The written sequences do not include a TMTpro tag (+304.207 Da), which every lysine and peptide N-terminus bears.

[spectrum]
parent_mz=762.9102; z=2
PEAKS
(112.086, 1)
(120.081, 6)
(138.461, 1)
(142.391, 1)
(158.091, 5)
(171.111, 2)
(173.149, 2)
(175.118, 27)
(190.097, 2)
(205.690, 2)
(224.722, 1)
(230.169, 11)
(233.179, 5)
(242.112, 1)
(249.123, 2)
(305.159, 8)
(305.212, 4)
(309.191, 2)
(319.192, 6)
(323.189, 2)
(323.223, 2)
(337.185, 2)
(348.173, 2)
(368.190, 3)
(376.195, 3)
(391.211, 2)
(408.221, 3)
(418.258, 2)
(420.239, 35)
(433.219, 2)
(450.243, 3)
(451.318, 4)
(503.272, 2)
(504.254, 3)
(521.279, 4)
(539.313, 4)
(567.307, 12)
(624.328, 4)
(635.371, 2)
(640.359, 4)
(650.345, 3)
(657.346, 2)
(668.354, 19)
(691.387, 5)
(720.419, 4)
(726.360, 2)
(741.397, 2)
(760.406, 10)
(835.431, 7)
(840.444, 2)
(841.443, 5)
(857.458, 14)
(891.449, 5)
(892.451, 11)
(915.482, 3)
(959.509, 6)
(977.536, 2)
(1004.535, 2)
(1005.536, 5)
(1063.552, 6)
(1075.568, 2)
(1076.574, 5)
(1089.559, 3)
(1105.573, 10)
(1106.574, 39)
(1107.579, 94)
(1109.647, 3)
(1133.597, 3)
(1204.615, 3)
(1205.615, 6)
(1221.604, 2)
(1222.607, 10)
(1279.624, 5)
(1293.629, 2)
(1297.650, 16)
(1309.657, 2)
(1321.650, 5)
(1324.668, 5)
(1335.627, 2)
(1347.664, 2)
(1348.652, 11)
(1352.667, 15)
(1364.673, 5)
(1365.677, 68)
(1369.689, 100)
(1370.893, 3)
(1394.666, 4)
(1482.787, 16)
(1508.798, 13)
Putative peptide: DFTPS(-h2o)GIAGAFR
Posterior probability: 0.90
PTMs: dehydration on S5 | Elemental formula: C64[13C]7H106N16[15N]2O19 | Theoretical neutral mass: 1523.8057 Da | Bonds covered: 9 of 11 | From protein: ATP synthase F(0) complex subunit f, mitochondrial (Atp5mf, P56135) | Order taken from the database: G9-F11
Identified fragments: {"112.086": "Imm-R-NH3", "120.081": "Imm-F", "158.091": "y(1)-NH3", "175.118": "y(1)", "305.159": "y(2)-NH3", "305.212": "tag ion", "337.185": "internal PS(-h2o)GI", "376.195": "y(3)-NH3", "408.221": "internal PS(-h2o)GIA", "420.239": "b(1)", "433.219": "y(4)-NH3", "450.243": "y(4)", "504.254": "y(5)-NH3", "521.279": "y(5)", "539.313": "a(2)", "567.307": "b(2)", "640.359": "a(3)", "650.345": "b(3)-H2O", "668.354": "b(3)", "691.387": "y(7)", "760.406": "y(8)", "857.458": "y(9)", "891.449": "b(6)", "1004.535": "b(7)", "1075.568": "b(8)", "1105.573": "y(11)"}

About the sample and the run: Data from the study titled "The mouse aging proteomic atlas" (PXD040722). Sample from Mus musculus. Recorded for this sample: strain: C57BL/6J; genotype: wild type; mixed in run: ages 6, 15, 24 and 30 months. The digest was prepared with trypsin. For these measurements the instrument was Orbitrap Fusion Lumos.